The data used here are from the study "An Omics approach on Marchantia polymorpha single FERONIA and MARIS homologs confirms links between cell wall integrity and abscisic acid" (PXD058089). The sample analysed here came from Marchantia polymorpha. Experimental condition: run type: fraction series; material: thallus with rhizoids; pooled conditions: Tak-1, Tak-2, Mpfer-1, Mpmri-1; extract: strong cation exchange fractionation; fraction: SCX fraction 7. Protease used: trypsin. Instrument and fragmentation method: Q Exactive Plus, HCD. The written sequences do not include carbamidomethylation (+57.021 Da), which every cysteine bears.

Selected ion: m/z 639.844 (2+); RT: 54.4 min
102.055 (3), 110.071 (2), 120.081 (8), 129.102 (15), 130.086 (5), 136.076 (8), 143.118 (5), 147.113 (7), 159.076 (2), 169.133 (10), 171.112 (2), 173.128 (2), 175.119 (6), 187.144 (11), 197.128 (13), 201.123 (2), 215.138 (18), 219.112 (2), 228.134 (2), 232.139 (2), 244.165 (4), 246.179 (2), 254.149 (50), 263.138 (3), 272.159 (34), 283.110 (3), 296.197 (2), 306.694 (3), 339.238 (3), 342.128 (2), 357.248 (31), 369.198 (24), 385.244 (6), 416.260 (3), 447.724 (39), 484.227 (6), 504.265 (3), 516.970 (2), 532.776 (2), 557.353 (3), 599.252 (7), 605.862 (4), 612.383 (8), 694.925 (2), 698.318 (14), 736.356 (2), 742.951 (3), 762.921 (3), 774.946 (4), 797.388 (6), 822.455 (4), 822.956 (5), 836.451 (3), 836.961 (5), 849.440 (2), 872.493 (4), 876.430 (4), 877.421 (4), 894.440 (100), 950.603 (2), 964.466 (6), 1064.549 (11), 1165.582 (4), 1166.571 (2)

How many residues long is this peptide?
It has 12 residues.

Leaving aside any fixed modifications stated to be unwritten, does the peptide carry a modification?
None to report.

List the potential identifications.
ITGLPVVDDHGR (99%)

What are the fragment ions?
{"110.07": "immonium H", "143.12": "int GL-CO", "159.08": "int TG", "171.11": "int GL", "175.12": "y1", "187.14": "a2", "197.13": "b2-H2O", "215.14": "b2", "232.14": "y2", "244.17": "a3", "254.15": "b3-H2O", "272.16": "b3", "296.20": "int PVV", "357.25": "a4", "369.20": "y3", "385.24": "b4", "447.72": "y8²⁺", "484.23": "y4", "504.27": "y9²⁺", "532.78": "y10²⁺", "599.25": "y5", "698.32": "y6", "797.39": "y7", "876.43": "y8-H2O", "877.42": "y8-NH3", "894.44": "y8", "1064.55": "y10", "1165.58": "y11"}

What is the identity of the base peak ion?
m/z 894.440 represents y8, namely the last 8 residues (PVVDDHGR), charge 1+.